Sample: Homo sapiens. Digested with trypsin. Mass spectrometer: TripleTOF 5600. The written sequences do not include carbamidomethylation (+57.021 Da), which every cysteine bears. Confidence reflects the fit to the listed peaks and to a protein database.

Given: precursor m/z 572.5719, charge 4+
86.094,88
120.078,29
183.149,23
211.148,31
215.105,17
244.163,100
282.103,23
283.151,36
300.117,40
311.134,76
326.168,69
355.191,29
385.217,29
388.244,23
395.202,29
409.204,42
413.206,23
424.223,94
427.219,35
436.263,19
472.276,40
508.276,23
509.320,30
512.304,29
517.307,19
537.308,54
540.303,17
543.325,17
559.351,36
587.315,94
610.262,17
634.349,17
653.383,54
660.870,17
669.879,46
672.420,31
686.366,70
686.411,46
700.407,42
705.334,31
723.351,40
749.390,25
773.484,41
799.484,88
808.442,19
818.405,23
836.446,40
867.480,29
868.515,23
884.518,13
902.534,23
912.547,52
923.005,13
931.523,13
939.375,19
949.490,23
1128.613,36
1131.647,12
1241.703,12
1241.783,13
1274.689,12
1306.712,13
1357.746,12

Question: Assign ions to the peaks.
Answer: 244.163 (y2+ +PK) | 472.276 (y4+ +VE) | 587.315 (y5+ +D) | 686.366 (y6+ +V) | 912.547 (y8+ +LL) | 1128.613 (y10+ +DT) | 1241.703 (y11+ +L) | 669.879 (y12++ +P) | 311.134 (b2+ +YF) | 424.223 (b3+ +I) | 537.308 (b4+ +L) | 634.349 (b5+ +P) | 749.390 (b6+ +D) | 949.490 (b8+ +SL) | 1274.689 (b11+ +PLD) | 355.191 (y3-H2O+) | 660.870 (y12-H2O++) | 867.480 (y16-NH3++) | 818.405 (b7-H2O+) | 300.117 (int PDS) | 326.168 (int LPD) | 413.206 (int LPDS) | 427.219 (int PLDT) | 540.303 (int PLDTL) | 653.383 (int PLDTLL) | 86.094 (imm. L/I) | 120.078 (imm. F)

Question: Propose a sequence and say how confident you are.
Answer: YFILPDSLPLDTLLVDVEPK - 99%

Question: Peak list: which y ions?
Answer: y2, y4, y5, y6, y8, y10, y11 and y12.

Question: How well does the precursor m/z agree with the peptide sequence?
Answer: Theoretical m/z = 572.5673, thus error = +8.1 ppm.